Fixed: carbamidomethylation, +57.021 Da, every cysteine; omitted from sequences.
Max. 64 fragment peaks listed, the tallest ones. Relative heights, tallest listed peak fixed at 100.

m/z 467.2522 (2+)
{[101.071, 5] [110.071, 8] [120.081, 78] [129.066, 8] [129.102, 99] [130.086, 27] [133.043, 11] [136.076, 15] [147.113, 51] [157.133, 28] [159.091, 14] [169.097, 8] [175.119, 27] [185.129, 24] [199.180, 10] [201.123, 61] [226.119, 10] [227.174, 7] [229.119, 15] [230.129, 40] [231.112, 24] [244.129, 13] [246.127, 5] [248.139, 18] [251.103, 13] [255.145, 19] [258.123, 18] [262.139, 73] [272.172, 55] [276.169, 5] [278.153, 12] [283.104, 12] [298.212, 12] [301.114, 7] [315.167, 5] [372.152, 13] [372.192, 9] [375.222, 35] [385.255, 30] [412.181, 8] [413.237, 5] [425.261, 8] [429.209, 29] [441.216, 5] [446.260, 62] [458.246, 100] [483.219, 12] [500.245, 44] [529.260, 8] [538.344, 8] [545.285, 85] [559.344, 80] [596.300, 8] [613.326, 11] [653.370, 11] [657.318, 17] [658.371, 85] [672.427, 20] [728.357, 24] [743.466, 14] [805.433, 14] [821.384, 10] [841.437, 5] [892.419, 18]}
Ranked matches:
* QFLCIPR, 99%
PTMs: only the fixed ones
Calculated monoisotopic mass: 932.4902 Da
Mass error: -0.4 ppm
Intensity explained: 34%
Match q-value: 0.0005
Taxon: Mus musculus
Order not shown by the fragments: none
Peak annotations: a1 (101.071), F immonium (120.081), C(cam) immonium (133.043), y1 (175.119), a2 (248.139), y2-17 (255.145), b2-18 (258.123), y2 (272.172), b3-17 (372.192), y3 (385.255), parent-18(2+) (458.246), y4 (545.285), y5 (658.371), y6 (805.433)

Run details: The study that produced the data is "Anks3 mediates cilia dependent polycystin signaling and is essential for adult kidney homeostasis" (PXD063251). The sample under study is from Mus musculus. Sample details: strain: Pkd1 flox/flox; Pax8rtTA; TetOCre; material: primary kidney cell culture; extract: anti-Anks3 immunoprecipitate, 75 kDa gel band. The enzyme used for digestion was trypsin. Acquisition was done on Q Exactive Plus.